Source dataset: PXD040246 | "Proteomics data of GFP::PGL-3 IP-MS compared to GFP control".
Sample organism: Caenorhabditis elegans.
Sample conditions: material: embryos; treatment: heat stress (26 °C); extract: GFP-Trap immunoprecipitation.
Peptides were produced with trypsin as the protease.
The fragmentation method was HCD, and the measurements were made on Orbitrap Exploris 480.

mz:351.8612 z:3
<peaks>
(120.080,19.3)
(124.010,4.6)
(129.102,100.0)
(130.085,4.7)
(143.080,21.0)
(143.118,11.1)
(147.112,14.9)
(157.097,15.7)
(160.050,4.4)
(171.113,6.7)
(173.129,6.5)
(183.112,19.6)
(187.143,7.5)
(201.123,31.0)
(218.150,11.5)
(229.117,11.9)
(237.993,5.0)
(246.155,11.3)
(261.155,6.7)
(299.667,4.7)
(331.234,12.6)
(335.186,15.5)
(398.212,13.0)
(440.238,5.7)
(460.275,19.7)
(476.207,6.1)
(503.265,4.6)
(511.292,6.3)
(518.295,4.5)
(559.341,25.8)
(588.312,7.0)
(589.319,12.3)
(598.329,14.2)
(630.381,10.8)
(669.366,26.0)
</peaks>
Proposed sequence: GVEVASIHGGK, confident
Monoisotopic mass: 1052.5615 Da
Bonds covered: 7 of 10
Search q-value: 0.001
Species: Caenorhabditis elegans
Neutral mass: 1052.562 Da
Order not shown by the fragments: G1-V2, E3-V4
Fragment matches:
a2	129.10
y1-NH3	130.09
internal-VA-CO	143.12
y1	147.11
b2	157.10
internal-VA	171.11
internal-SI-CO	173.13
internal-SI-H2O	183.11
internal-SI	201.12
internal-VE	229.12
y3	261.16
y6++	299.67
y7++	335.19
y4	398.21
y9-H2O++	440.24
y5	511.29
y6	598.33
y7	669.37